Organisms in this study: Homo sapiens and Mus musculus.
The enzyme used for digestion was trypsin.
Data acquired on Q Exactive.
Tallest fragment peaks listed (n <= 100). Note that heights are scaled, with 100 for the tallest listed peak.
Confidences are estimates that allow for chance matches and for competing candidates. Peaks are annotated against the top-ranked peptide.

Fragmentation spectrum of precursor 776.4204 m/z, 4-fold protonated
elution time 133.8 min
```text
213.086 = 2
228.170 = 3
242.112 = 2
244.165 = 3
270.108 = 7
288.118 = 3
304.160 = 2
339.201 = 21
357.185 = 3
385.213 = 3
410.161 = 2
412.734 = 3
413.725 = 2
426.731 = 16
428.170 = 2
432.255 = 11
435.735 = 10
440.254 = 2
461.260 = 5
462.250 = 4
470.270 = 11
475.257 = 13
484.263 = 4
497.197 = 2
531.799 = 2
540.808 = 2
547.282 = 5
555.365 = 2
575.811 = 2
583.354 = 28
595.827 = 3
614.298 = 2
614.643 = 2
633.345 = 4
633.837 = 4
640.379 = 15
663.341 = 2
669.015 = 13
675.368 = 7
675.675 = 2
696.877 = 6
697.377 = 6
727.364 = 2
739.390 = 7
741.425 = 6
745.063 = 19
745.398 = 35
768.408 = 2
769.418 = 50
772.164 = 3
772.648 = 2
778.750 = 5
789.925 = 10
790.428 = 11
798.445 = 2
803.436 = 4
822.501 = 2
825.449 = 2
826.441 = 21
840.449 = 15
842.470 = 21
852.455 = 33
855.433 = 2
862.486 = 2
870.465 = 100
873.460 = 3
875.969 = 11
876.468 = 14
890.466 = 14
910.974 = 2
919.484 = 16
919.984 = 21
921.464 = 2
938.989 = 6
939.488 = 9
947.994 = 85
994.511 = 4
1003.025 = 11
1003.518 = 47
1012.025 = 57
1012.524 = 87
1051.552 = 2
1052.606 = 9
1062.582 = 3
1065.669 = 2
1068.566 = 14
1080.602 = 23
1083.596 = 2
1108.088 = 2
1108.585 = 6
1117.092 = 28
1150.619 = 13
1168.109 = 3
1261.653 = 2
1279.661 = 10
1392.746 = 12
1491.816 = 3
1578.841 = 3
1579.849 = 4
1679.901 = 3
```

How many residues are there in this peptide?
Residue count: 28.

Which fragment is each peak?
GET-18 internal 270.108, GET internal 288.118, y2 304.160, PIQ internal 339.201, b3 357.185, b7(2+) 385.213, b8-18(2+) 426.731, y3 432.255, b8(2+) 435.735, b4 470.270, b9-18(2+) 475.257, b9(2+) 484.263, b10-18(2+) 531.799, b10(2+) 540.808, y4 547.282, y9(2+) 575.811, b5 583.354, b11-18(2+) 595.827, b12(2+) 633.345, b6 640.379, y11(2+) 696.877, y11(2+) iso1 697.377, a7 741.425, y20(3+) 745.063, y20(3+) iso1 745.398, b7 769.418, prec-17(4+) 772.164, y21(3+) 778.750, y13(2+) 789.925, y13(2+) iso1 790.428, y6 803.436, y14(2+) 840.449, a8 842.470, b8-18 852.455, b8 870.465, y15(2+) 875.969, y15(2+) iso1 876.468, y7 890.466, y16-17(2+) 910.974, y16(2+) 919.484, y16(2+) iso1 919.984, y17-18(2+) 938.989, y17-17(2+) 939.488, y17(2+) 947.994, y18-18(2+) 1003.025, y18-17(2+) 1003.518, y18(2+) 1012.025, y18(2+) iso1 1012.524, a10 1052.606, b10-18 1062.582, y19(2+) 1068.566, b10 1080.602, y20-18(2+) 1108.088, y20-17(2+) 1108.585, y20(2+) 1117.092, y9 1150.619, y10-18 1261.653, y10 1279.661, y11 1392.746, y12 1491.816, y13 1578.841, y13 iso1 1579.849, y14 1679.901

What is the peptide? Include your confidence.
RAELLGETPIQGSATSVLEFLSQKDKER (0.99)

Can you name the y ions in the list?
y2, y3, y4, y6, y7, y9, y10, y11, y12, y13, y14, y15, y16, y17, y18, y19, y20 and y21.